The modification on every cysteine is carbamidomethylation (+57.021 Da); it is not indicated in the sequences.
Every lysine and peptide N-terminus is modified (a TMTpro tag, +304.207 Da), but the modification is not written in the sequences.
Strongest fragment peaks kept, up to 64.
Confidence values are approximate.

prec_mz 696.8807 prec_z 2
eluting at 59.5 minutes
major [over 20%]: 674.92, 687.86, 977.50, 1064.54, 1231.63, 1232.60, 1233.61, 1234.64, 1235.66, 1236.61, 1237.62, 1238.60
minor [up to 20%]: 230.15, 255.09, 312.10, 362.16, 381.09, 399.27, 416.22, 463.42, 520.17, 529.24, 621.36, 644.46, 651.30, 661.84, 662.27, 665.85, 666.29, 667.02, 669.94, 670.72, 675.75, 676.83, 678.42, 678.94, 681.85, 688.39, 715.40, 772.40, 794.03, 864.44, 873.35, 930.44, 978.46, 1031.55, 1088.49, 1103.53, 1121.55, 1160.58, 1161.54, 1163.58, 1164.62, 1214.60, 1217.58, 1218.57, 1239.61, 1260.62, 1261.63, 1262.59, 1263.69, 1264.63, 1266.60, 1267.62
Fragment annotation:
- 416.22: y4
- 529.24: y5 +I
- 715.40: y6 +W
- 772.40: y7 +G
- 873.35: y8 +T
- 930.44: y9 +G
- 1031.55: y10 +T
- 362.16: b1 +G
- 463.42: b2 +T
- 520.17: b3 +G
- 621.36: b4 +T
- 678.42: b5 +G
- 864.44: b6 +W
- 977.50: b7 +I
- 1064.54: b8 +S
- 1121.55: b9 +G
- 1218.57: b10 +P
- 255.09: y2-17
- 312.10: y3-17
- 399.27: y4-17
- 1103.53: b9-18
- 687.86: p-18^2+
- 978.46: b7 isotope
Candidate: GTGTGWISGPR [85%]; alternatively GTGTGWLSGPR [15%]
I/L variants: identical fragment masses.
Mods: only the fixed ones | Molecular formula: C55[13C]7H98N16[15N]2O18 | Error: -1.0 ppm | Explained intensity: 26% | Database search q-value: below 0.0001 | Protein: Histidinol-phosphate aminotransferase (hisC, A0A291Q5Q3) | Position in protein: 137-147 | Observed mass: 1391.747 Da

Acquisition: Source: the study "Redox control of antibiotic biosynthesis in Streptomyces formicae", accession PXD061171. The sample was prepared from Streptomyces formicae. The protease here was trypsin. Fragmentation was carried out by CID, with Orbitrap Eclipse as the instrument. MS2 resolution: low (0.5 m/z tolerance).